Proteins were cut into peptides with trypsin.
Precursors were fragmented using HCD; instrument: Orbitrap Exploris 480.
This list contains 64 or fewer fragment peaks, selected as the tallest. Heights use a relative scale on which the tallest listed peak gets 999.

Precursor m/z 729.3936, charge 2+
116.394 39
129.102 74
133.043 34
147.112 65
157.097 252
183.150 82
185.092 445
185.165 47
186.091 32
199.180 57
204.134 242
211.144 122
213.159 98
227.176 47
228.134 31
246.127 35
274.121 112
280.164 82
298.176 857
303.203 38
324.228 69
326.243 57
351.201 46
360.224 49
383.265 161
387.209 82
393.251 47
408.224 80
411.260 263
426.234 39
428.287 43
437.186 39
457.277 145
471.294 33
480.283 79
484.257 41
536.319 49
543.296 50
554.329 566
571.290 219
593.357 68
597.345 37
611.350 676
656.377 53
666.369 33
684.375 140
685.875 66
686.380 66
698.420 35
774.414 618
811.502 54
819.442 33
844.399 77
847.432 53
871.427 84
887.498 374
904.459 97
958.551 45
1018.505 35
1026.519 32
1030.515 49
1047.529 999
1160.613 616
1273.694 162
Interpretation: SPIIC(+57.02)LYGPPGVGK
Assignment confidence: high, 99%
Other possibilities: none
Modified residues: carbamidomethylation on C5
Monoisotopic mass: 1456.7748 Da
Matched intensity: 89%
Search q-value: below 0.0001
Order not fixed by the main ion series: none
Peak identities: 129.102 [y1-H2O], 133.043 [imm C(cam)], 147.112 [y1], 157.097 [a2], 183.150 [int. PI-CO], 185.092 [b2], 199.180 [int. II-CO], 204.134 [y2], 211.144 [int. PI], 227.176 [int. II], 246.127 [int. IC(+57.02)-CO], 274.121 [int. IC(+57.02)], 280.164 [b3-H2O], 298.176 [b3], 303.203 [y3], 324.228 [int. PII], 351.201 [int. PPGV], 360.224 [y4], 383.265 [a4], 387.209 [int. IIC(+57.02)], 393.251 [b4-H2O], 408.224 [int. PPGVG], 411.260 [b4], 437.186 [int. C(+57.02)LY], 457.277 [y5], 484.257 [int. PIIC(+57.02)], 543.296 [a5], 554.329 [y6], 571.290 [b5], 597.345 [int. PIIC(+57.02)L], 611.350 [y7], 656.377 [a6], 666.369 [b6-H2O], 684.375 [b6], 685.875 [y13++], 686.380 [y13++ M+1], 774.414 [y8], 819.442 [a7], 847.432 [b7], 887.498 [y9], 904.459 [b8], 1047.529 [y10], 1160.613 [y11], 1273.694 [y12]